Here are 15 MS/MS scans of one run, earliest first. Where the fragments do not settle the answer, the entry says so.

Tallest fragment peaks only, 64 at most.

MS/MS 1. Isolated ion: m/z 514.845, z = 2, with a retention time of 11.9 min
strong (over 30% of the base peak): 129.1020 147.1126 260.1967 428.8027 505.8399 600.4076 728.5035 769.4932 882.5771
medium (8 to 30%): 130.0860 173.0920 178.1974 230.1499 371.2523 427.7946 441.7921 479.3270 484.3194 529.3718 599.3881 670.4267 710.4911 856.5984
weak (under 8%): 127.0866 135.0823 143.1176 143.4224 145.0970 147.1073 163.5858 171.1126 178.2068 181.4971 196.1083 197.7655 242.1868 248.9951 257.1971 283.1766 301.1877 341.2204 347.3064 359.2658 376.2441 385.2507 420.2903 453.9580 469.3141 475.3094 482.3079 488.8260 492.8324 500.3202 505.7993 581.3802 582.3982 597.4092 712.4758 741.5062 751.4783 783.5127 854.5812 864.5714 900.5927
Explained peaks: 147.1126 [y1 +K] | 260.1967 [y2 +L] | 359.2658 [y3 +V] | 529.3718 [y5 +VA] | 600.4076 [y6 +A] | 728.5035 [y7 +K] | 856.5984 [y8 +K] | 428.8027 [y8^2+] | 479.3270 [y9^2+ +T] | 173.0920 [b2 +AT] | 301.1877 [b3 +K] | 500.3202 [b5 +KA] | 599.3881 [b6 +V] | 670.4267 [b7 +A] | 769.4932 [b8 +V] | 385.2507 [b8^2+] | 882.5771 [b9 +L] | 441.7921 [b9^2+] | 129.1020 [y1-H2O] | 130.0860 [y1-NH3] | 242.1868 [y2-H2O] | 420.2903 [y8-NH3^2+] | 283.1766 [b3-H2O] | 482.3079 [b5-H2O] | 581.3802 [b6-H2O] | 751.4783 [b8-H2O] | 376.2441 [b8-H2O^2+] | 864.5714 [b9-H2O] | 145.0970 [a2] | 854.5812 [a9] | 505.8399 [parent-H2O^2+] | 143.1176 [int AV-CO] | 171.1126 [int AV] | 230.1499 [int TK] | 257.1971 [int KK] | 341.2204 [int AVAV]
Putative peptide: ATKKAVAVLK, 99%

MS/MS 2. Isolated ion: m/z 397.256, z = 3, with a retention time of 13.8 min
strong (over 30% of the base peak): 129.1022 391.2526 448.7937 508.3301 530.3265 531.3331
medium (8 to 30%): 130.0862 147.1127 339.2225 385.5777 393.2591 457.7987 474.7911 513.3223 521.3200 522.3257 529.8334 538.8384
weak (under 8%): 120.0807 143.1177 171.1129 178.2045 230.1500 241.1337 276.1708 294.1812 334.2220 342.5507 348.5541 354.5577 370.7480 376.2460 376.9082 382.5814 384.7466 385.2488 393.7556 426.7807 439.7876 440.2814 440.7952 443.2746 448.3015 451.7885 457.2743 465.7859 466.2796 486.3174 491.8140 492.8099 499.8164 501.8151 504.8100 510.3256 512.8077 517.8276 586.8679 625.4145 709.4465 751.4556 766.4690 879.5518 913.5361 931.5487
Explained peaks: 147.1127 [y1 +K] | 294.1812 [y2 +F] | 510.3256 [y8^2+] | 538.8384 [y9^2+ +G] | 171.1129 [b2 +LG] | 334.2220 [b6^2+] | 384.7466 [b7^2+ +T] | 448.7937 [b8^2+ +K] | 522.3257 [b9^2+ +F] | 129.1022 [y1-H2O] | 130.0862 [y1-NH3] | 276.1708 [y2-H2O] | 501.8151 [y8-NH3^2+] | 529.8334 [y9-H2O^2+] | 530.3265 [y9-NH3^2+] | 751.4556 [b7-NH3] | 879.5518 [b8-NH3] | 439.7876 [b8-H2O^2+] | 440.2814 [b8-NH3^2+] | 513.3223 [b9-H2O^2+] | 143.1177 [a2] | 391.2526 [parent-H2O^3+] | 230.1500 [int TK] | 120.0807 [F immonium]
Putative peptide: LGARLRTKFK, 95%

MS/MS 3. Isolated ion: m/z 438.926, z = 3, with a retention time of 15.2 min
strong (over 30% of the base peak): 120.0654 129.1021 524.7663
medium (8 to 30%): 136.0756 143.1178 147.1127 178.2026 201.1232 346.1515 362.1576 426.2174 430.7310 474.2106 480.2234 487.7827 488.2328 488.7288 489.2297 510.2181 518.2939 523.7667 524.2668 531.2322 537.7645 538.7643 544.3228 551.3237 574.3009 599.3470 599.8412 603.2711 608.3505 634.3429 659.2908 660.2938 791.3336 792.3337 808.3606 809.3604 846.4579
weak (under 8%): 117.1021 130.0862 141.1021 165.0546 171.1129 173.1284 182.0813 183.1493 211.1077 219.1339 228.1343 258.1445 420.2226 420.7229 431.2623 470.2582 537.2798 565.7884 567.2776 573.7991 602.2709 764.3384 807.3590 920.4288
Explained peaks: none
Putative peptide: not identified

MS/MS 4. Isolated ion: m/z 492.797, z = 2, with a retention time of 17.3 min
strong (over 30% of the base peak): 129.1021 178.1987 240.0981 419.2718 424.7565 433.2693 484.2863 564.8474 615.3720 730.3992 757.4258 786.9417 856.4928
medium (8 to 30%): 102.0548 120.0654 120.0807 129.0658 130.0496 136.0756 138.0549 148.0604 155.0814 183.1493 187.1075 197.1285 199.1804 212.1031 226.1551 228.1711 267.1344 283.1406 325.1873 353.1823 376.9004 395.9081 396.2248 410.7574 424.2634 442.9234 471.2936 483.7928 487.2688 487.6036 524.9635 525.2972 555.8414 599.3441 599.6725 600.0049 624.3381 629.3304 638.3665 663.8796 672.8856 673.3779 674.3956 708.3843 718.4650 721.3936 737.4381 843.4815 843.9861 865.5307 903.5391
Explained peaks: 120.0654 [y1 +T] | 267.1344 [y2 +F] | 629.3304 [y5 +KSF] | 757.4258 [y6 +K] | 856.4928 [y7 +V] | 228.1711 [b2 +KV] | 718.4650 [b6] | 865.5307 [b7 +F] | 433.2693 [b7^2+] | 102.0548 [y1-H2O] | 424.2634 [b7-H2O^2+] | 424.7565 [b7-NH3^2+] | 483.7928 [parent-H2O^2+] | 484.2863 [parent-NH3^2+] | 120.0807 [F immonium]
Putative peptide: KVKKSFFT, 85% or another sequence or form, 15%

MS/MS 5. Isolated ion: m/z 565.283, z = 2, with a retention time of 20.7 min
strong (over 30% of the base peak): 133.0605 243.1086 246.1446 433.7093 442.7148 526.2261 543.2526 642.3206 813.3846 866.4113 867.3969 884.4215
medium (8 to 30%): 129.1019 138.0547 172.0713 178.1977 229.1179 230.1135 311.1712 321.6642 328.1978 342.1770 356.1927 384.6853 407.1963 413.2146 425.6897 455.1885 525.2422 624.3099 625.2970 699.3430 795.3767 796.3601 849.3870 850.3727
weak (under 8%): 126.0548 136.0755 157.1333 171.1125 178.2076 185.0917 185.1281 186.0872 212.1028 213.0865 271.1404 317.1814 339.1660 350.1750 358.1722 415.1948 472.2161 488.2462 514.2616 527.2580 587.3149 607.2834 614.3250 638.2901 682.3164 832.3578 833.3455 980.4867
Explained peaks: 133.0605 [y1 +N] | 246.1446 [y2 +L] | 317.1814 [y3 +A] | 488.2462 [y5 +GN] | 587.3149 [y6 +V] | 230.1135 [b2 +QT] | 358.1722 [b3 +Q] | 472.2161 [b4 +N] | 543.2526 [b5 +A] | 642.3206 [b6 +V] | 699.3430 [b7 +G] | 813.3846 [b8 +N] | 884.4215 [b9 +A] | 229.1179 [y2-NH3] | 413.2146 [y4-H2O] | 212.1028 [b2-H2O] | 213.0865 [b2-NH3] | 455.1885 [b4-NH3] | 525.2422 [b5-H2O] | 526.2261 [b5-NH3] | 624.3099 [b6-H2O] | 625.2970 [b6-NH3] | 682.3164 [b7-NH3] | 795.3767 [b8-H2O] | 796.3601 [b8-NH3] | 866.4113 [b9-H2O] | 867.3969 [b9-NH3] | 980.4867 [b10-NH3] | 614.3250 [a6] | 157.1333 [int AL-CO] | 171.1125 [int AV] | 172.0713 [int GN] | 185.1281 [int AL] | 186.0872 [int NA] | 243.1086 [int QN] | 271.1404 [int VGN] | 342.1770 [int NAVG] | 356.1927 [int GNAL] | 415.1948 [int TQNA]
Putative peptide: QTQNAVGNALN, 99%

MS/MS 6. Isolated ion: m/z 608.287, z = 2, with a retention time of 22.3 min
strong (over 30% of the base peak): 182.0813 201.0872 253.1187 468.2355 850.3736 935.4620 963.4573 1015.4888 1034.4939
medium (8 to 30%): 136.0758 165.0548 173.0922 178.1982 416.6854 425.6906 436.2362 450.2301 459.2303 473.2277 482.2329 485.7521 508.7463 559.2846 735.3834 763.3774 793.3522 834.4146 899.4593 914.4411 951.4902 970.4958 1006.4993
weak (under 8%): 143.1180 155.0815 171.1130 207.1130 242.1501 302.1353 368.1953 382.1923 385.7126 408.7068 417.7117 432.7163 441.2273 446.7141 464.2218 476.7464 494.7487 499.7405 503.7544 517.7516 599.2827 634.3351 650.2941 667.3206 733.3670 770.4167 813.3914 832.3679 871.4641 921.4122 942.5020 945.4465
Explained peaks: 182.0813 [y1 +Y] | 253.1187 [y2 +A] | 813.3914 [y7] | 914.4411 [y8 +T] | 1015.4888 [y9 +T] | 201.0872 [b2 +AE] | 302.1353 [b3 +T] | 559.2846 [b5 +TR] | 793.3522 [b7 +SM[Oxidation]] | 850.3736 [b8 +G] | 425.6906 [b8^2+] | 963.4573 [b9 +L] | 482.2329 [b9^2+] | 1034.4939 [b10 +A] | 517.7516 [b10^2+] | 951.4902 [y9-CH4SO] | 832.3679 [b8-H2O] | 416.6854 [b8-H2O^2+] | 899.4593 [b9-CH4SO] | 945.4465 [b9-H2O] | 473.2277 [b9-H2O^2+] | 970.4958 [b10-CH4SO] | 508.7463 [b10-H2O^2+] | 173.0922 [a2] | 935.4620 [a9] | 1006.4993 [a10] | 599.2827 [parent-H2O^2+] | 143.1180 [int GL-CO] | 171.1130 [int GL] | 242.1501 [int GLA] | 136.0758 [Y immonium]
Putative peptide: AETTRSM[Oxidation]GLAY, 99%

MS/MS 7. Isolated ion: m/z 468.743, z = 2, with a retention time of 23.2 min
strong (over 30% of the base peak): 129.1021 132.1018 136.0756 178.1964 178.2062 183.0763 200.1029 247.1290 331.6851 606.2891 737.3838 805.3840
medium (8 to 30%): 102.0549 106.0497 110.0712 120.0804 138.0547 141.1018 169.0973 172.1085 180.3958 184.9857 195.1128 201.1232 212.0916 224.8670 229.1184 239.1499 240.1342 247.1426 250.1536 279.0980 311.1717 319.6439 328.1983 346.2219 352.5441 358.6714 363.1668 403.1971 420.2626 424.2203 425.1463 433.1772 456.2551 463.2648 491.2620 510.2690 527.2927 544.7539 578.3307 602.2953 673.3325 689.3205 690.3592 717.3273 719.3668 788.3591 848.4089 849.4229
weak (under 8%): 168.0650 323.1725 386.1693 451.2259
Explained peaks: 132.1018 [y1 +L] | 247.1290 [y2 +D] | 737.3838 [y6] | 200.1029 [b2 +AQ] | 328.1983 [b3 +K] | 456.2551 [b4 +Q] | 527.2927 [b5 +A] | 690.3592 [b6 +Y] | 805.3840 [b7 +D] | 403.1971 [b7^2+] | 229.1184 [y2-H2O] | 719.3668 [y6-H2O] | 848.4089 [y7-NH3] | 424.2203 [y7-H2O^2+] | 183.0763 [b2-NH3] | 311.1717 [b3-NH3] | 510.2690 [b5-NH3] | 673.3325 [b6-NH3] | 788.3591 [b7-NH3] | 172.1085 [a2] | 279.0980 [int YD] | 363.1668 [int QAY] | 491.2620 [int KQAY] | 136.0756 [Y immonium]
Putative peptide: AQKQAYDL, 95%

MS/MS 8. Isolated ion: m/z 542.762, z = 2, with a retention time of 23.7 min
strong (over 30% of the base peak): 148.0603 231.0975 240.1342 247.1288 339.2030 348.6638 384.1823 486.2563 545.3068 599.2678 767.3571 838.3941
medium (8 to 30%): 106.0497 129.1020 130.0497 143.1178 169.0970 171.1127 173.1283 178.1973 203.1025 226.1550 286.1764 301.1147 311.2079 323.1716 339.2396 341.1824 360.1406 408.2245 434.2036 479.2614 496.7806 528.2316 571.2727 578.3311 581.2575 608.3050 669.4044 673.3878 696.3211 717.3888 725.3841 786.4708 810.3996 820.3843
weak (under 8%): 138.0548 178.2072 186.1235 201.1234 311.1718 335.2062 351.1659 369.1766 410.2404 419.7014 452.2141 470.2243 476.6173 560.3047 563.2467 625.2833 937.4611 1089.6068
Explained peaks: 148.0603 [y1 +E] | 247.1288 [y2 +V] | 486.2563 [y5 +PAA] | 725.3841 [y8 +PAA] | 231.0975 [b2 +TE] | 360.1406 [b3 +E] | 528.2316 [b5 +PA] | 599.2678 [b6 +A] | 696.3211 [b7 +P] | 767.3571 [b8 +A] | 838.3941 [b9 +A] | 937.4611 [b10 +V] | 130.0497 [y1-H2O] | 581.2575 [b6-H2O] | 820.3843 [b9-H2O] | 203.1025 [a2] | 571.2727 [a6] | 810.3996 [a9] | 143.1178 [int AV-CO] | 169.0970 [int PA] | 171.1127 [int AV] | 240.1342 [int PAA] | 311.1718 [int AAPA] | 339.2030 [int PAAV] | 369.1766 [int EPAA] | 408.2245 [int PAAPA] | 479.2614 [int PAAPAA]
Putative peptide: TEEPAAPAAVE, 99%

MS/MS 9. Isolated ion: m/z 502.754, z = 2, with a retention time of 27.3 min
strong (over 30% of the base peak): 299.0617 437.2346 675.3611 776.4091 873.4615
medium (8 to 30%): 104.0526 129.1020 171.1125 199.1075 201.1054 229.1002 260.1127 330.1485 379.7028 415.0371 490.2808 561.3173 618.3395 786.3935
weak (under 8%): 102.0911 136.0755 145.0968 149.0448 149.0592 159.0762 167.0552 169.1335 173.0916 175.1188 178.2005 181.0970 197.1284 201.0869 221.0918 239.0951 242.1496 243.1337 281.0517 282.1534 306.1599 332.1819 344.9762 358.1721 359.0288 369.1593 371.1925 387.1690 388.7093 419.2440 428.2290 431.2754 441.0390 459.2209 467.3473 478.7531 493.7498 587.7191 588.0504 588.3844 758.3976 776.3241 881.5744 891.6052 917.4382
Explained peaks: 175.1188 [y1 +R] | 306.1599 [y2 +M] | 419.2440 [y3 +I] | 490.2808 [y4 +A] | 561.3173 [y5 +A] | 618.3395 [y6 +G] | 675.3611 [y7 +G] | 776.4091 [y8 +T] | 388.7093 [y8^2+] | 873.4615 [y9 +P] | 437.2346 [y9^2+] | 229.1002 [b2 +MP] | 330.1485 [b3 +T] | 387.1690 [b4 +G] | 758.3976 [y8-H2O] | 379.7028 [y8-H2O^2+] | 428.2290 [y9-H2O^2+] | 369.1593 [b4-H2O] | 201.1054 [a2] | 493.7498 [parent-H2O^2+] | 159.0762 [int TG] | 171.1125 [int PT-CO] | 181.0970 [int PT-H2O] | 199.1075 [int PT] | 104.0526 [M immonium]
Putative peptide: MPTGGAAIMR, 99%

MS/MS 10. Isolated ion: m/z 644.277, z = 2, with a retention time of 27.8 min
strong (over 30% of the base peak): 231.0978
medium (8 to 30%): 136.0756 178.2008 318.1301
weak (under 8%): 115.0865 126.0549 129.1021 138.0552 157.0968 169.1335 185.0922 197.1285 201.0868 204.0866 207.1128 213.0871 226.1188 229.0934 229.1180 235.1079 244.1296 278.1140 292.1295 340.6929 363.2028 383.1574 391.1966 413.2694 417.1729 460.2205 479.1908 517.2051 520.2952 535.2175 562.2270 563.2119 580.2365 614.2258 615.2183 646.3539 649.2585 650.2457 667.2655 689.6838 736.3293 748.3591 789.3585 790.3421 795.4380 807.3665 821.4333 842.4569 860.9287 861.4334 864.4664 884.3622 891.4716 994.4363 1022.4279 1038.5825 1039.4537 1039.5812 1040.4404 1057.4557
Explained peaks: 231.0978 [y2 +PD] | 318.1301 [y3 +S] | 235.1079 [b2 +YA] | 292.1295 [b3 +G] | 391.1966 [b4 +V] | 807.3665 [b8] | 1057.4557 [b10 +YS] | 213.0871 [y2-H2O] | 460.2205 [b5-H2O] | 789.3585 [b8-H2O] | 790.3421 [b8-NH3] | 1039.4537 [b10-H2O] | 1040.4404 [b10-NH3] | 207.1128 [a2] | 363.2028 [a4] | 129.1021 [int GV-CO] | 157.0968 [int GV] | 185.0922 [int SP] | 226.1188 [int GVS-H2O] | 229.0934 [int NN] | 244.1296 [int GVS] | 278.1140 [int NY] | 417.1729 [int STNN] | 479.1908 [int NNYS] | 136.0756 [Y immonium]
Putative peptide: YAGVSTNNYSPD, 95%

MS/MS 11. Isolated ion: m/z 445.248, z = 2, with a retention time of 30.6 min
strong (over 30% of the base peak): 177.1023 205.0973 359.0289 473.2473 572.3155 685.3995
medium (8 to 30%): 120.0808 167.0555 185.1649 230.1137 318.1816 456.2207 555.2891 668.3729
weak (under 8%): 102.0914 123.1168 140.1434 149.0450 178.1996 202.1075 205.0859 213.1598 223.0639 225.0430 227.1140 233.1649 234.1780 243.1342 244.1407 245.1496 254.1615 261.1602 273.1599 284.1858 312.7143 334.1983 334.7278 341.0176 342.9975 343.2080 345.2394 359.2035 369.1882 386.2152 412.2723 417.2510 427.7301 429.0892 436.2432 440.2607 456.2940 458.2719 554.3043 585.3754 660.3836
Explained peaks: 230.1137 [y2 +PN] | 386.2152 [y3 +R] | 473.2473 [y4 +S] | 572.3155 [y5 +V] | 685.3995 [y6 +L] | 205.0973 [b2 +GF] | 318.1816 [b3 +L] | 417.2510 [b4 +V] | 660.3836 [b6 +SR] | 369.1882 [y3-NH3] | 456.2207 [y4-NH3] | 554.3043 [y5-H2O] | 555.2891 [y5-NH3] | 668.3729 [y6-NH3] | 334.1983 [y6-H2O^2+] | 177.1023 [a2] | 436.2432 [parent-H2O^2+] | 185.1649 [int LV-CO] | 213.1598 [int LV] | 233.1649 [int FL-CO] | 244.1407 [int SR] | 254.1615 [int RP] | 261.1602 [int FL] | 343.2080 [int VSR] | 440.2607 [int VSRP] | 456.2940 [int LVSR] | 120.0808 [F immonium]
Putative peptide: GFLVSRPN, 95%

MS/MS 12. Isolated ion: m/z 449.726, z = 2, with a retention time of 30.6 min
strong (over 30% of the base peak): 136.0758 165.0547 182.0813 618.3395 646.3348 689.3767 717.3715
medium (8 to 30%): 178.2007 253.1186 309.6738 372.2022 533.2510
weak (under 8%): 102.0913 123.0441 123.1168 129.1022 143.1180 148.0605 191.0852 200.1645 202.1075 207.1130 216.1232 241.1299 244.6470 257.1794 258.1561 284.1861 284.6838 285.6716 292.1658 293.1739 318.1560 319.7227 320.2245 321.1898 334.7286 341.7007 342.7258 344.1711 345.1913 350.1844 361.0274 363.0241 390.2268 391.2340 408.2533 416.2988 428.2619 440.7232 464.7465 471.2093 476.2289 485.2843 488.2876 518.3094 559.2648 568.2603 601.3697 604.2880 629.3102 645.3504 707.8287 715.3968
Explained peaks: 182.0813 [y1 +Y] | 253.1186 [y2 +A] | 258.1561 [b2 +TR] | 345.1913 [b3 +S] | 476.2289 [b4 +M] | 533.2510 [b5 +G] | 646.3348 [b6 +L] | 717.3715 [b7 +A] | 241.1299 [b2-NH3] | 629.3102 [b6-NH3] | 350.1844 [b7-H2O^2+] | 618.3395 [a6] | 689.3767 [a7] | 440.7232 [parent-H2O^2+] | 136.0758 [Y immonium]
Putative peptide: TRSMGLAY, 95%

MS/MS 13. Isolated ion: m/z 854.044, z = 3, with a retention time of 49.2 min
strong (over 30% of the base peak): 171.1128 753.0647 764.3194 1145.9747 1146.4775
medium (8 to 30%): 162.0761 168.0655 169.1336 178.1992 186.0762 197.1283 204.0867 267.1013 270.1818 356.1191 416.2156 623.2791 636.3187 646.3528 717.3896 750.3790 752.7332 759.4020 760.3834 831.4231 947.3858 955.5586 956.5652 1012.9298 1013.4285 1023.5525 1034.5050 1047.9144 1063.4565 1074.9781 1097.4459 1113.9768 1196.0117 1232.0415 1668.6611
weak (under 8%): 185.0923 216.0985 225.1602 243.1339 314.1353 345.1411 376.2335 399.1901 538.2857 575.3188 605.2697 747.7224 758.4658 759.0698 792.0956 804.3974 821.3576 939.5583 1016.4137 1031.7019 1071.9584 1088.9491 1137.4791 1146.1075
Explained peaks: none
Putative peptide: unidentified

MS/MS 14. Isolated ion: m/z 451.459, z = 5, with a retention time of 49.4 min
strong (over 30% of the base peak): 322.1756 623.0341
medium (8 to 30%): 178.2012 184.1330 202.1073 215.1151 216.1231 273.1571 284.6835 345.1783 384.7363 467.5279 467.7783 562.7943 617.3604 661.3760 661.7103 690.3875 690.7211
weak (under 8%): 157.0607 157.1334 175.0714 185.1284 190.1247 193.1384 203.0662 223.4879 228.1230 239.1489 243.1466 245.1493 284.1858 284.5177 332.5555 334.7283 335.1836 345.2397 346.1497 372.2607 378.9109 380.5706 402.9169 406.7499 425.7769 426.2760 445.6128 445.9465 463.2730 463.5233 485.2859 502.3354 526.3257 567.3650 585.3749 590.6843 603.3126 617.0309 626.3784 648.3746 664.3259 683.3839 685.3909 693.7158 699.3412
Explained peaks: 502.3354 [y4] | 372.2607 [y6^2+ +IK] | 590.6843 [y15^3+] | 623.0341 [y16^3+ +P] | 661.3760 [y17^3+ +D] | 690.3875 [y18^3+ +S] | 185.1284 [b2 +IA] | 485.2859 [y8-H2O^2+] | 157.1334 [a2] | 661.7103 [y17^3+ 13C] | 690.7211 [y18^3+ 13C]
Putative peptide: IASDPAQLRSAREDIKTLLR, 90%

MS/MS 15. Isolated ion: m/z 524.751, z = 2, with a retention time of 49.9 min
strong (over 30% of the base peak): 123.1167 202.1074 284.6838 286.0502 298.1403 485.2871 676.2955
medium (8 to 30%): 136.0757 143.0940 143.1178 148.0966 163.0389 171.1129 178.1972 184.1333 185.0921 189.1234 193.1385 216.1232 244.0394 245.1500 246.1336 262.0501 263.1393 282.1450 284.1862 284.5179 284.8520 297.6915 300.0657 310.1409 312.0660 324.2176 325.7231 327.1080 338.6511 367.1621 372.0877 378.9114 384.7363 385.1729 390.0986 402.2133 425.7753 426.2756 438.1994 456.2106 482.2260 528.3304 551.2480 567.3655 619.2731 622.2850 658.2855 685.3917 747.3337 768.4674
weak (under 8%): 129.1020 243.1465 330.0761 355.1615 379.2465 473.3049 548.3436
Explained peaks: 189.1234 [y2 +LG] | 185.0921 [b2 +[Acetyl]-AA] | 282.1450 [b3 +P] | 482.2260 [b5 +AE] | 171.1129 [y2-H2O] | 551.2480 [b6-H2O] | 622.2850 [b7-H2O] | 136.0757 [Y immonium]
Putative peptide: [Acetyl]-AAPAESAYGLG, 75% or another sequence or form, 25%

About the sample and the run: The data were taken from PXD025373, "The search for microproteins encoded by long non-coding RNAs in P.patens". The sample originates from Physcomitrium patens. Peptidomic mass spectrometry of the moss Physcomitrella patens was used to validate translation of small open reading frames predicted in long non-coding RNAs. Digestion protocol: none (no protease). Instrument = Q Exactive HF; fragmentation = HCD.